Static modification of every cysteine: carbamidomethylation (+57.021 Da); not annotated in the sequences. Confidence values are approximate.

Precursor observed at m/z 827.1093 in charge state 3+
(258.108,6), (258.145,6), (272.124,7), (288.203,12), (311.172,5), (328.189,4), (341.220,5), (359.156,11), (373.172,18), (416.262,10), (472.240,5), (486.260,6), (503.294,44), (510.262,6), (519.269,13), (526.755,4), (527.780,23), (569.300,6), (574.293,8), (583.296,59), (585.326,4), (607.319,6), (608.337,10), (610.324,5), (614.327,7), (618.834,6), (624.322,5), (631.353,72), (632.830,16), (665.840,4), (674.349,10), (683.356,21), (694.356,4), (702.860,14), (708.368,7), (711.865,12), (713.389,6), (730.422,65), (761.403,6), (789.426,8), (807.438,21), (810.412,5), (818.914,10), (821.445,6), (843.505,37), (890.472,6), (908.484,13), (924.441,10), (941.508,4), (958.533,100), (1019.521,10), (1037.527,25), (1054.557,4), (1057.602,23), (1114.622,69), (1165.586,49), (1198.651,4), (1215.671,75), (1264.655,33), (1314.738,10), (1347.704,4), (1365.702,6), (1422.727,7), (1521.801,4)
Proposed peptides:
- LQVEHTVTEQVTGVDLVQSQLR [0.99]
Modified residues: none
Theoretical neutral mass: 2478.3078 Da
Backbone bonds with an ion: 17 of 21
Source protein: Pyruvate carboxylase (pyc, Q1D5L2)
Protein positions: 300-321
Stretches of unproven order: L1-V3, E4-H5, L21-R22
Matched peaks:
y2: 288.203
y3: 416.262
y4: 503.294
y5: 631.353
y6: 730.422
y7: 843.505
y8: 958.533
y9: 1057.602
y10: 1114.622
y11: 1215.671
y11²⁺: 608.337
y12: 1314.738
b3: 341.220
b5: 607.319
b6: 708.368
b7: 807.438
b8: 908.484
b9: 1037.527
b9²⁺: 519.269
b10: 1165.586
b10²⁺: 583.296
b11: 1264.655
b11²⁺: 632.830
b12: 1365.702
b12²⁺: 683.356
b13: 1422.727
b13²⁺: 711.865
b14: 1521.801
b14²⁺: 761.403
b15²⁺: 818.914
y5-NH3: 614.327
y6-NH3: 713.389
y8-NH3: 941.508
y11-NH3: 1198.651
b7-H2O: 789.426
b8-H2O: 890.472
b9-H2O: 1019.521
b9-H2O²⁺: 510.262
b10-H2O²⁺: 574.293
b11-NH3²⁺: 624.322
b12-H2O: 1347.704
b12-H2O²⁺: 674.349
b13-H2O²⁺: 702.860
int EQ: 258.108
int VTG: 258.145
int GVD: 272.124
int VDL: 328.189
int TEQ: 359.156
int TGVD: 373.172

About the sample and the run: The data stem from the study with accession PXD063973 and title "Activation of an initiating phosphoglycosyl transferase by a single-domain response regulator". The sample analysed here came from Myxococcus xanthus DK 1622. Sample conditions: strain: DK1622 background; material: cells. The protease used was trypsin. Precursors were fragmented using HCD; instrument: Orbitrap Exploris 480.